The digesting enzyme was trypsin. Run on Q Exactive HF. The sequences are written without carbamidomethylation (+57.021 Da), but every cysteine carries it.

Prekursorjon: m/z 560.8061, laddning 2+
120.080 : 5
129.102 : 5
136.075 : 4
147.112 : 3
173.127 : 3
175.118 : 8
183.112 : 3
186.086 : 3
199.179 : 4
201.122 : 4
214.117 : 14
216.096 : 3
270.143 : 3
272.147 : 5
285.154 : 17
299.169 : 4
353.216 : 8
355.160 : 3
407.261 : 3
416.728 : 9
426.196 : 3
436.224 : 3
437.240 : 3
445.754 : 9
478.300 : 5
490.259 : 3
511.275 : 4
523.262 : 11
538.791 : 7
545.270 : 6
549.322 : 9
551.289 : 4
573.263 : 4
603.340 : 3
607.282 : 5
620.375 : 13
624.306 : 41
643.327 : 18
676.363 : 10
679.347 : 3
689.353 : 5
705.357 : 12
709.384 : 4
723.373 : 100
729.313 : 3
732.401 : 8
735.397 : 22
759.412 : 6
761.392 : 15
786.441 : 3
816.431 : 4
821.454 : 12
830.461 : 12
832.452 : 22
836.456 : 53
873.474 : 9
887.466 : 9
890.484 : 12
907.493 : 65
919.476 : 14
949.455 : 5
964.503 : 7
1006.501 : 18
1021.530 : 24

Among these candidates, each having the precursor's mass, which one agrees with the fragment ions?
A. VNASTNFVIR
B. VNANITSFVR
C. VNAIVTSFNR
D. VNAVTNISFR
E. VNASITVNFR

C, peptide VNAIVTSFNR. In terms of matched b and y ions, the counts are 7 for A, 7 for B, 12 for C, 7 for D and 8 for E.

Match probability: 99%
Interpreted peaks: Imm-F 120.080, VT-CO internal 173.127, y1 175.118, VT-H2O internal 183.112, NA internal 186.086, VT internal 201.122, b2 214.117, b3 285.154, NAI internal 299.169, y3 436.224, y9++ 511.275, y4 523.262, y5-NH3 607.282, y5 624.306, y6-H2O 705.357, y6 723.373, b8 832.452, y7 836.456, y8 907.493, y9 1021.530